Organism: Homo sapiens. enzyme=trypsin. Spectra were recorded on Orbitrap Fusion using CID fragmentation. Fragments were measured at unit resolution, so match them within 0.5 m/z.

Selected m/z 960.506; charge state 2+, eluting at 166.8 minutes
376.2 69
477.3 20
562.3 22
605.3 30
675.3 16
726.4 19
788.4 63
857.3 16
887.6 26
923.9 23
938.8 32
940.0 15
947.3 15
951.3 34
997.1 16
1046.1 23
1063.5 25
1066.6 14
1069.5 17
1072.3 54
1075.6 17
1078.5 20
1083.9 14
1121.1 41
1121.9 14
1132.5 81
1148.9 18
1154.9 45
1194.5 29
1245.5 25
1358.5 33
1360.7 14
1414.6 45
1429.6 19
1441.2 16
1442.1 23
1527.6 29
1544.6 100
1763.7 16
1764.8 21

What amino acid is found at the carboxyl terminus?
K (lysine).

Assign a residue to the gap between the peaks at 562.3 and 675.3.
The peaks are 113.0 apart, matching leucine or isoleucine (L/I) with residue mass 113.1.

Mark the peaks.
376.2 y1 +K[TMT6plex] | 562.3 y3 +AD | 675.3 y4 +L | 788.4 y5 +L | 1063.5 y7 +C[Carbamidomethyl]D | 1194.5 y8 +M | 1414.6 y10 +GY | 1527.6 y11 +L | 726.4 b4 | 857.3 b5 +M | 1132.5 b7 +C[Carbamidomethyl]D | 1245.5 b8 +L | 1358.5 b9 +L | 1429.6 b10 +A | 1544.6 b11 +D | 951.3 precursor-H2O++

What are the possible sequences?
1. [TMT6plex]-YLGYMC[Carbamidomethyl]DLLADK[TMT6plex], probability 0.99

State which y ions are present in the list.
y1, y3, y4, y5, y7, y8, y10 and y11.